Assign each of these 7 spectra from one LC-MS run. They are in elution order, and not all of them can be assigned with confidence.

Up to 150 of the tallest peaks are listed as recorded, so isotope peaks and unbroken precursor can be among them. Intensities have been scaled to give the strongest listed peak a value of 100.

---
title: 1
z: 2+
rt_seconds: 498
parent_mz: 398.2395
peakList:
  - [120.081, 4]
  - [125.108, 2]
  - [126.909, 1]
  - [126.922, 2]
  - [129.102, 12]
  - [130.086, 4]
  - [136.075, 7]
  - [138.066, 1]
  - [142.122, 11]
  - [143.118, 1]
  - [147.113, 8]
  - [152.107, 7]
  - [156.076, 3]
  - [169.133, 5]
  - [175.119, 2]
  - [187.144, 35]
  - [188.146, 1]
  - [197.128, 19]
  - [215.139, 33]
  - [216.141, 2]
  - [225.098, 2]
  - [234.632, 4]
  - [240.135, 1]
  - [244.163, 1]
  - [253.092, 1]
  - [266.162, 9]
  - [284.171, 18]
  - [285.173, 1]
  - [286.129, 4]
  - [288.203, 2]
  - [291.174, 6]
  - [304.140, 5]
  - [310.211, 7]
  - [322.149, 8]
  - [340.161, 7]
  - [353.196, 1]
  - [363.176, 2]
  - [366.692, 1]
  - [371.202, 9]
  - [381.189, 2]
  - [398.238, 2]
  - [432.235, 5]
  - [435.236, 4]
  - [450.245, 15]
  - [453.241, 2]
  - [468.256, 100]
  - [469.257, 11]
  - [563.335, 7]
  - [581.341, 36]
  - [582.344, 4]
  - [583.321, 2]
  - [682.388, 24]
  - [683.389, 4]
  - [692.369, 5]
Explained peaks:
y(1) +K: 147.11
y(2) +H: 284.17
y(3) +S: 371.20
y(4) +P: 468.26
y(4)++: 234.63
y(5) +I: 581.34
y(5)++: 291.17
y(6) +T: 682.39
b(2) +LT: 215.14
y(1)-H2O: 129.10
y(1)-NH3: 130.09
y(2)-H2O: 266.16
y(3)-H2O: 353.20
y(4)-H2O: 450.25
y(5)-H2O: 563.34
b(2)-H2O: 197.13
b(3)-H2O: 310.21
a(2): 187.14
prec++: 398.24
internal SH: 225.10
internal PSH-H2O: 304.14
internal PSH: 322.15
internal IPSH: 435.24
a(2) isotope: 188.15
b(2) isotope: 216.14
y(2) isotope: 285.17
y(4) isotope: 469.26
y(5) isotope: 582.34
y(6) isotope: 683.39
Candidates:
- LTIPSHK (prob. 70%)
- ITLPSHK (prob. 25%)

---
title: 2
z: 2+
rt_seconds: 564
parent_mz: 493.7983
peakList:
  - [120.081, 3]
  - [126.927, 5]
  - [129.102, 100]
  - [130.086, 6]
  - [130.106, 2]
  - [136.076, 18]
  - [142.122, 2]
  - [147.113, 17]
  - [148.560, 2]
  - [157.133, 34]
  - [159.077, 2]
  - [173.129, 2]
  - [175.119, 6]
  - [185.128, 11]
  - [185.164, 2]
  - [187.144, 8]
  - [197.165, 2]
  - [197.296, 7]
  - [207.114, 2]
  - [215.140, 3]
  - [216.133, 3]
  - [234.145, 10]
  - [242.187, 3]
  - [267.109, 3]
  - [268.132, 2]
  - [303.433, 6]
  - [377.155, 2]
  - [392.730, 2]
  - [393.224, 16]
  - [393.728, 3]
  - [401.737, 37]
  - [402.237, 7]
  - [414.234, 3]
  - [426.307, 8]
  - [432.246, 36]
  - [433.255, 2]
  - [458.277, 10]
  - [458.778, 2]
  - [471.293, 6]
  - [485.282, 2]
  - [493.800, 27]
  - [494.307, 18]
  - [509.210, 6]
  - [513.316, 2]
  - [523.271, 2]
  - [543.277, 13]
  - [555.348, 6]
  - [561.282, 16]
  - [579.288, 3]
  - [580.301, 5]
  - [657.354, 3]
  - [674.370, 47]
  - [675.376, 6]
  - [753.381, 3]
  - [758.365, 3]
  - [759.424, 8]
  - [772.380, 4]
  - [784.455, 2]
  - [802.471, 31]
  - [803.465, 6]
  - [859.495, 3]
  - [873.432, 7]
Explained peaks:
y(1) +K: 147.11
y(2) +S: 234.15
y(4) +PT: 432.25
y(5) +E: 561.28
y(6) +I: 674.37
y(7) +K: 802.47
y(7)++: 401.74
y(8)++ +L: 458.28
b(2) +AL: 185.13
b(4) +KI: 426.31
b(5) +E: 555.35
y(1)-H2O: 129.10
y(1)-NH3: 130.09
y(2)-H2O: 216.13
y(4)-H2O: 414.23
y(5)-H2O: 543.28
y(6)-NH3: 657.35
y(7)-H2O: 784.46
y(7)-H2O++: 392.73
y(7)-NH3++: 393.22
a(2): 157.13
prec-NH3++: 485.28
prec++: 493.80
internal LK: 242.19
y(1)-H2O isotope: 130.11
y(7)-NH3++ isotope: 393.73
y(7)++ isotope: 402.24
y(8)++ isotope: 458.78
y(6) isotope: 675.38
Candidates:
- ALKIEPTSK (prob. 99%)
PTMs: none; Formula: C44H79N11O14

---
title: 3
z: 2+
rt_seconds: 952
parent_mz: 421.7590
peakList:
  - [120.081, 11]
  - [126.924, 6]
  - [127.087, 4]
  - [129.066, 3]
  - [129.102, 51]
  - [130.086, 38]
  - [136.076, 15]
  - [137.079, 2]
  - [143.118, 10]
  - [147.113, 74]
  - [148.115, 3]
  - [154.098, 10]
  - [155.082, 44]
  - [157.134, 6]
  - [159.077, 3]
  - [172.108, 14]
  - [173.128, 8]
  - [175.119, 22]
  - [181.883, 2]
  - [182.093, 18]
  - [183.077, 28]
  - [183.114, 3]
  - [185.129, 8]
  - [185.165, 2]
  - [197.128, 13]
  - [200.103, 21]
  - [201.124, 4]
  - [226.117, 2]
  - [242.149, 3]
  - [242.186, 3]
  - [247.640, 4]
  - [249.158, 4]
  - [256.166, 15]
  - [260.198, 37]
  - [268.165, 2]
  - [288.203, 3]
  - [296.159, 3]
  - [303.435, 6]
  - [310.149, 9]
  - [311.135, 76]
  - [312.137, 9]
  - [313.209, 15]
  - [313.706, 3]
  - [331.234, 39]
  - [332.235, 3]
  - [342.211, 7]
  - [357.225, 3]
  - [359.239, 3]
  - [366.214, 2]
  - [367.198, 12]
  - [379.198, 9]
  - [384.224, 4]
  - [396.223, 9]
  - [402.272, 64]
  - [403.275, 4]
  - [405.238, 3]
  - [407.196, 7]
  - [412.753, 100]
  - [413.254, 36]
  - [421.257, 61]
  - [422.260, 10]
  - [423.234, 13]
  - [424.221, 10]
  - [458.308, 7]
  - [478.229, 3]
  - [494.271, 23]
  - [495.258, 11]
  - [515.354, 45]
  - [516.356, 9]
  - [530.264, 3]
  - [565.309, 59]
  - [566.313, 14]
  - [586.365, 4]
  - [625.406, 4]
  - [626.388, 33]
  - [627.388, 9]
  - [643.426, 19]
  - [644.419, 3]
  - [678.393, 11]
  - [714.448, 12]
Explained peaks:
y(1) +K: 147.11
y(2) +L: 260.20
y(3) +A: 331.23
y(4) +A: 402.27
y(5) +L: 515.35
y(7) +AQ: 714.45
b(2) +QA: 200.10
y(1)-H2O: 129.10
y(1)-NH3: 130.09
y(2)-H2O: 242.19
y(6)-NH3: 626.39
b(2)-H2O: 182.09
b(2)-NH3: 183.08
b(3)-H2O: 310.15
b(3)-NH3: 311.14
b(4)-NH3: 424.22
b(5)-H2O: 494.27
b(5)-NH3: 495.26
b(6)-H2O: 565.31
b(7)-H2O: 678.39
a(2): 172.11
prec-H2O++: 412.75
internal LA-CO: 157.13
internal LA: 185.13
internal QL: 242.15
internal LAA: 256.17
internal AQLA: 384.22
y(1) isotope: 148.12
b(3)-NH3 isotope: 312.14
y(3) isotope: 332.24
y(4) isotope: 403.28
prec-H2O++ isotope: 413.25
y(5) isotope: 516.36
b(6)-H2O isotope: 566.31
y(6)-NH3 isotope: 627.39
Candidates:
- QAQLAALK (prob. 99%)
PTMs: none; Formula: C37H67N11O11

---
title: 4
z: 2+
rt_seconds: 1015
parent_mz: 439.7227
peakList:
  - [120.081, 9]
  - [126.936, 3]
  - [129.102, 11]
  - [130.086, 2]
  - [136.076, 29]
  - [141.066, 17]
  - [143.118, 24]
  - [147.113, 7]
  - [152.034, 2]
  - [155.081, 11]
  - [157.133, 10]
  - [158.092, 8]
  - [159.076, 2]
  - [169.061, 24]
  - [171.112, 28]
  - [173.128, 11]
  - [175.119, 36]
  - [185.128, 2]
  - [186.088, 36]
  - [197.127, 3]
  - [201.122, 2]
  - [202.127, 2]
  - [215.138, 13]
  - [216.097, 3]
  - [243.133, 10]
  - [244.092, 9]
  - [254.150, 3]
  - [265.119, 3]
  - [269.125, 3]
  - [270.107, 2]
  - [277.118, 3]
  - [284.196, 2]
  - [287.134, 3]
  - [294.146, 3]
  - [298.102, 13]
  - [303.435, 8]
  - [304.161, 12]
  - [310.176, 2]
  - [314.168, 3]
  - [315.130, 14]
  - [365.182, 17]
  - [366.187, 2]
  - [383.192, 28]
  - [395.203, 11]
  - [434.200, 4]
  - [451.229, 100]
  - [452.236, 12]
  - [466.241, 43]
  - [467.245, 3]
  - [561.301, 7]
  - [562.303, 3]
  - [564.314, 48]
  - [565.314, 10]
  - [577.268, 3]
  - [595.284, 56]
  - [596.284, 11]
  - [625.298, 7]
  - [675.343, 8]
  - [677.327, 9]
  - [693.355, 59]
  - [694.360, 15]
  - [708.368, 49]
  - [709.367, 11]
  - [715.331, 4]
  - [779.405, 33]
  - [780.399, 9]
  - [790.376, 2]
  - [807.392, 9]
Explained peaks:
y(1) +R: 175.12
y(2) +E: 304.16
y(3) +F: 451.23
y(4) +I: 564.31
y(5) +E: 693.36
y(6) +N: 807.39
b(2) +AN: 186.09
b(3) +E: 315.13
y(3)-NH3: 434.20
y(5)-H2O: 675.34
y(6)-NH3: 790.38
y(6)-H2O++: 395.20
b(2)-NH3: 169.06
b(3)-NH3: 298.10
a(2): 158.09
a(3): 287.13
internal EI-CO: 215.14
internal NE-CO: 216.10
internal EI: 243.13
internal NE: 244.09
internal FE: 277.12
immonium F: 120.08
y(3) isotope: 452.24
y(4) isotope: 565.31
y(5) isotope: 694.36
Candidates:
- ANEIFER (prob. 98%)
PTMs: none; Formula: C38H59N11O13

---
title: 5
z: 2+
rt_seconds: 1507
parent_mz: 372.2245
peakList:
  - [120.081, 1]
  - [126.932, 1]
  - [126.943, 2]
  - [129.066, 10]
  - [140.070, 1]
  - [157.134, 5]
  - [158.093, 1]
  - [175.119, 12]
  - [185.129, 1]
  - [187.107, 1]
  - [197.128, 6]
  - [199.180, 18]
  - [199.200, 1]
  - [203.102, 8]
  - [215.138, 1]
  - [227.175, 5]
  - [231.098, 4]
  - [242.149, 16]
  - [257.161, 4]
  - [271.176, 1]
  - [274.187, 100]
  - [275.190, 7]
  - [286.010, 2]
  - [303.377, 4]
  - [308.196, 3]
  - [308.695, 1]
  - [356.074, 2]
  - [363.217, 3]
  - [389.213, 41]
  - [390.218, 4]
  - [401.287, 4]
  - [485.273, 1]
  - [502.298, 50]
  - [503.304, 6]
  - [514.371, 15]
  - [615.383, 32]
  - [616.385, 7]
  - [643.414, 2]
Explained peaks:
y(1) +R: 175.12
y(2) +V: 274.19
y(3) +D: 389.21
y(4) +L: 502.30
y(5) +L: 615.38
y(5)++: 308.20
b(2) +GA: 129.07
b(3) +L: 242.15
y(1)-NH3: 158.09
y(2)-NH3: 257.16
y(4)-NH3: 485.27
prec-H2O++: 363.22
internal AL-CO: 157.13
internal AL: 185.13
internal LL-CO: 199.18
internal LL: 227.18
y(2) isotope: 275.19
y(5)++ isotope: 308.70
y(3) isotope: 390.22
y(4) isotope: 503.30
y(5) isotope: 616.39
Candidates:
- GALLDVR (prob. 80%)
- something else (prob. 20%)

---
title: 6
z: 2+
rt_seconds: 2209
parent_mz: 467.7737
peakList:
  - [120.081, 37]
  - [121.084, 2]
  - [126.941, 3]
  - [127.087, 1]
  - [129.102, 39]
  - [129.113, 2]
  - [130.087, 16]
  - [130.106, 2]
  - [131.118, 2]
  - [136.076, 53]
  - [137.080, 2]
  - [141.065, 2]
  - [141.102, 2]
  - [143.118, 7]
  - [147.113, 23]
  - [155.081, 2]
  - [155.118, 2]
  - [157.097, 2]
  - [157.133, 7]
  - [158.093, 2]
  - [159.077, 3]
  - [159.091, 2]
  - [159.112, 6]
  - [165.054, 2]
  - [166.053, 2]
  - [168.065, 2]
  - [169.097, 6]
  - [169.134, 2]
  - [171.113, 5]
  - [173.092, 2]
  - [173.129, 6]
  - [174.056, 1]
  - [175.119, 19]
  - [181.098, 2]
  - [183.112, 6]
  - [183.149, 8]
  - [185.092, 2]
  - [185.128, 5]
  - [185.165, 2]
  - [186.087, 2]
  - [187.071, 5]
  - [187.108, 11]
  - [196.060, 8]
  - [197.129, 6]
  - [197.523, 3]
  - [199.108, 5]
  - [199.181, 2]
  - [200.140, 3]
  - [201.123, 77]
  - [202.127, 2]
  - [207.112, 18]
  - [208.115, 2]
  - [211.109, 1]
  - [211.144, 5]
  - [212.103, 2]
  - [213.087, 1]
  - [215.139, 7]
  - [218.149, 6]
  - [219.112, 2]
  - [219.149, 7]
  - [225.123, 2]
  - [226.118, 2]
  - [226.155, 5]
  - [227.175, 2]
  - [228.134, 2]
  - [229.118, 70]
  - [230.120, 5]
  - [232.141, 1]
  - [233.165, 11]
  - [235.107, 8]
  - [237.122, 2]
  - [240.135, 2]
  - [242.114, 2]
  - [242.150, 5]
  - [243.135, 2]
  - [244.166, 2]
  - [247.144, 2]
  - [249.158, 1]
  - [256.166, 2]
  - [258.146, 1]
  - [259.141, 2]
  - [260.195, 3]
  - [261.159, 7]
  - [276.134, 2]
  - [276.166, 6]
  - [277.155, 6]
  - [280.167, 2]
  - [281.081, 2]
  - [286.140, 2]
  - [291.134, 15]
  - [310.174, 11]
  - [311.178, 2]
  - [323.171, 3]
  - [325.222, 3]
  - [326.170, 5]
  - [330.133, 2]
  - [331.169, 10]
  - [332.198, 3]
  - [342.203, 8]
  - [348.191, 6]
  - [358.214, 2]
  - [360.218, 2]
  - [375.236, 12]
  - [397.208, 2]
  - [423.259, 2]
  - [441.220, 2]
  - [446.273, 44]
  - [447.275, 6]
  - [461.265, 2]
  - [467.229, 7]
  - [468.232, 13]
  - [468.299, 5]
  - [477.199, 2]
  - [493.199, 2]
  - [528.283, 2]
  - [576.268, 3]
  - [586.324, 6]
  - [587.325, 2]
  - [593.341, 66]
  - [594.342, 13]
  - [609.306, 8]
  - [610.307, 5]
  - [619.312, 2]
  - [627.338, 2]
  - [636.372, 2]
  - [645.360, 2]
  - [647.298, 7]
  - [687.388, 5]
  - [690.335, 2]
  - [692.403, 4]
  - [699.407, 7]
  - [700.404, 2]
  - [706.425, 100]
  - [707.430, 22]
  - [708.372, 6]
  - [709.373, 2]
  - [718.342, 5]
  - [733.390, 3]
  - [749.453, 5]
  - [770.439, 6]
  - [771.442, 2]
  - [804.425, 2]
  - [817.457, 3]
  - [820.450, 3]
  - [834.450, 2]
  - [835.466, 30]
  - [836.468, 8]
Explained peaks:
y(1) +R: 175.12
y(2) +T: 276.17
y(3) +V: 375.24
y(4) +A: 446.27
y(5) +F: 593.34
y(6) +L: 706.43
y(7) +E: 835.47
b(2) +VE: 229.12
b(3) +L: 342.20
y(1)-NH3: 158.09
y(2)-NH3: 259.14
y(7)-H2O: 817.46
b(2)-H2O: 211.11
a(2): 201.12
internal AV-CO: 143.12
internal AV: 171.11
internal EL-CO: 215.14
internal FA: 219.11
internal EL-H2O: 225.12
internal LF-CO: 233.17
internal EL: 243.14
internal LF: 261.16
internal LFA: 332.20
immonium F: 120.08
immonium R: 129.11
immonium F isotope: 121.08
a(2) isotope: 202.13
b(2) isotope: 230.12
y(4) isotope: 447.28
y(5) isotope: 594.34
y(6) isotope: 707.43
y(7) isotope: 836.47
Candidates:
- VELFAVTR (prob. 99%)
PTMs: none; Formula: C43H71N11O12

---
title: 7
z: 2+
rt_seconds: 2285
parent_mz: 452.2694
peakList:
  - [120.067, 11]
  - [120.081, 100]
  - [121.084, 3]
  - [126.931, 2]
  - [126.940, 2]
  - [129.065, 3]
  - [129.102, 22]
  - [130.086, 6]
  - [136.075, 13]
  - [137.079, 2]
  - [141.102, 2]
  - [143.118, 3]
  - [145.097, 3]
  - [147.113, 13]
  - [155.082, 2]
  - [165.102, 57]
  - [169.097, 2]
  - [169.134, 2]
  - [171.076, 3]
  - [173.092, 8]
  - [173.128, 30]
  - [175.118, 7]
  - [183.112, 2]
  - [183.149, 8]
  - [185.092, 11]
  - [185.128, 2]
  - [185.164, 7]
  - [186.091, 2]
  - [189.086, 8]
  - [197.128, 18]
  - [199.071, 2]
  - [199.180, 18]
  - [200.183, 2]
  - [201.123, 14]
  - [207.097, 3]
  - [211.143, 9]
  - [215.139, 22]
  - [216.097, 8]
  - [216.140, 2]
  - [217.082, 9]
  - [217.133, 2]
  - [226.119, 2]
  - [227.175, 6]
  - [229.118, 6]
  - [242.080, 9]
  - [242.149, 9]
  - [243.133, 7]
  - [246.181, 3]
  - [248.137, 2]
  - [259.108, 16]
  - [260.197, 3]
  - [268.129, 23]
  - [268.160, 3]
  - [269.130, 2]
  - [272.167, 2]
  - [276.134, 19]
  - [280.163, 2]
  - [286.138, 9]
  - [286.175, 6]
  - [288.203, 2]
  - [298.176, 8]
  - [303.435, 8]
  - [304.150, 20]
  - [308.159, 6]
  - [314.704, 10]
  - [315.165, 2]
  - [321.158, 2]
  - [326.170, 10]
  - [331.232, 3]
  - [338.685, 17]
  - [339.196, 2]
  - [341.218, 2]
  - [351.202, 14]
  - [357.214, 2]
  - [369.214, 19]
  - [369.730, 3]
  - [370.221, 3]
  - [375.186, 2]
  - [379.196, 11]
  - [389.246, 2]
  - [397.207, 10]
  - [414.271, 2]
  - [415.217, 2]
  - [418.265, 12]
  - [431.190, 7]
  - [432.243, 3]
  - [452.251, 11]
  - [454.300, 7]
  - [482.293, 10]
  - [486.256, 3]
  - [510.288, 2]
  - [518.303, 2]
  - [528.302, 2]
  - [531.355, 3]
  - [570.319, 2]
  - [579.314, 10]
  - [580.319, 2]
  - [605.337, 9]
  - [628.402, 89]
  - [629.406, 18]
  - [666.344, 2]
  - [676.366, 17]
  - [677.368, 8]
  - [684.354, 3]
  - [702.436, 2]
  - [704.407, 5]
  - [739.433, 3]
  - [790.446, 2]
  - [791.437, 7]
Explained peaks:
y(1) +K: 147.11
y(2) +L: 260.20
y(3) +A: 331.23
y(4) +S: 418.27
y(5) +L: 531.36
y(6) +P: 628.40
y(6)++: 314.70
b(2) +FQ: 276.13
y(1)-H2O: 129.10
y(1)-NH3: 130.09
y(4)-NH3++: 201.12
y(7)-NH3: 739.43
y(7)-H2O++: 369.73
b(2)-NH3: 259.11
a(2): 248.14
internal PLS-H2O: 280.16
internal PLS: 298.18
internal PLSA: 369.21
immonium F: 120.08
immonium F isotope: 121.08
internal PLSA isotope: 370.22
y(6) isotope: 629.41
Candidates:
- FQPLSALK (prob. 95%)
PTMs: none; Formula: C43H70N10O11

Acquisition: The digestion used trypsin. Fragmentation mode: HCD.